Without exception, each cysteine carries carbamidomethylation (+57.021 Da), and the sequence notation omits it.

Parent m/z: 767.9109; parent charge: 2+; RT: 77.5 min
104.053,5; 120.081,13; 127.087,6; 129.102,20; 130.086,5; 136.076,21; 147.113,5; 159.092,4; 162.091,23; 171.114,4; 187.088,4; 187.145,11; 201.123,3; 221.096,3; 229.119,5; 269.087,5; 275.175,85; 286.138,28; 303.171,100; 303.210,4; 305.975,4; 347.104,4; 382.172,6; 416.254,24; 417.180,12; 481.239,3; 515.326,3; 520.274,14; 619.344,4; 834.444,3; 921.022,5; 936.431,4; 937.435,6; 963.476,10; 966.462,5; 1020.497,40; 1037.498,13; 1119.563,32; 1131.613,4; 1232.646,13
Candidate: [Delta:H(2)C(2)]-IYIVGGESAVSNTAK (leaning, 80%); else anything else (doubtful, 20%)
Ion assignments:
104.053,5 [unassigned]; 120.081,13 [unassigned]; 127.087,6 [unassigned]; 129.102,20 [y1-H2O]; 130.086,5 [y1-NH3]; 136.076,21 [immonium Y]; 147.113,5 [y1]; 159.092,4 [unassigned]; 162.091,23 [unassigned]; 171.114,4 [internal-AV]; 187.088,4 [unassigned]; 187.145,11 [unassigned]; 201.123,3 [y2-NH3]; 221.096,3 [unassigned]; 229.119,5 [unassigned]; 269.087,5 [unassigned]; 275.175,85 [a2]; 286.138,28 [unassigned]; 303.171,100 [b2]; 303.210,4 [unassigned]; 305.975,4 [unassigned]; 347.104,4 [unassigned]; 382.172,6 [unassigned]; 416.254,24 [b3]; 417.180,12 [unassigned]; 481.239,3 [unassigned]; 515.326,3 [b4]; 520.274,14 [y5]; 619.344,4 [y6]; 834.444,3 [unassigned]; 921.022,5 [unassigned]; 936.431,4 [unassigned]; 937.435,6 [unassigned]; 963.476,10 [y10]; 966.462,5 [unassigned]; 1020.497,40 [y11]; 1037.498,13 [unassigned]; 1119.563,32 [y12]; 1131.613,4 [unassigned]; 1232.646,13 [y13]

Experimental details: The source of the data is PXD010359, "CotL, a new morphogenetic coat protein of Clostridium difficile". Derived from Clostridioides difficile 630. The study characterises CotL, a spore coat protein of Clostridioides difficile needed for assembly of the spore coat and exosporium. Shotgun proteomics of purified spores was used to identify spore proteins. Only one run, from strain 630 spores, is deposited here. Conditions of this sample: strain: 630; material: spores; extract: total spore proteins, urea 8 M. Protease for the digest: trypsin. Mass spectrometer: Q Exactive HF. Fragmentation method: HCD.